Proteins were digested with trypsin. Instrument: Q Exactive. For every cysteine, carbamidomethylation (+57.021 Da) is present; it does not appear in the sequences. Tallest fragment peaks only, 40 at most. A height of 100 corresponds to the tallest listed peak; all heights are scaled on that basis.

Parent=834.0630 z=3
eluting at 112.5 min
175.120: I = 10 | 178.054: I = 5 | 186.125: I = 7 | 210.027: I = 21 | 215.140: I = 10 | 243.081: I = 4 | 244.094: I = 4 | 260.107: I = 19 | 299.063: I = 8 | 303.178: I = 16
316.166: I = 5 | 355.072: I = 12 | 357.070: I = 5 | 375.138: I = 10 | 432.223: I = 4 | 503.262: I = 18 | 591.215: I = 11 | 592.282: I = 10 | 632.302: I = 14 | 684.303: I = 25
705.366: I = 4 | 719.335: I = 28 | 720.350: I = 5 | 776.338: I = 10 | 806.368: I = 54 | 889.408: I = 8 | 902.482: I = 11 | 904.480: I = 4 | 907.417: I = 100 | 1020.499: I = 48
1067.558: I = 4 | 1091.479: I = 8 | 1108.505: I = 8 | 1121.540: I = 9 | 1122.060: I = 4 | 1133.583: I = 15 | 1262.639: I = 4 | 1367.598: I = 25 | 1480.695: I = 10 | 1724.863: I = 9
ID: MQDSEGKPFAFEILTSSEAEQR
P(correct): 99%
Modified residues: none
Backbone bonds with an ion: 16 of 21
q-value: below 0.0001
Precursor neutral mass: 2499.167 Da
Matched peaks: 175.12 y1; 303.18 y2; 432.22 y3; 503.26 y4; 632.30 y5; 719.34 y6; 806.37 y7; 907.42 y8; 1020.50 y9; 1133.58 y10; 1262.64 y11; 1724.86 y15; 260.11 b2; 375.14 b3; 591.22 b5; 776.34 b7; 1091.48 b10; 1367.60 b12; 684.30 b12(2+); 1480.70 b13; 889.41 y8-H2O; 243.08 b2-NH3; 186.13 internal-GK; 215.14 internal-LT; 244.09 internal-QD; 316.17 internal-PFA; 592.28 internal-PFAFE; 705.37 internal-PFAFEI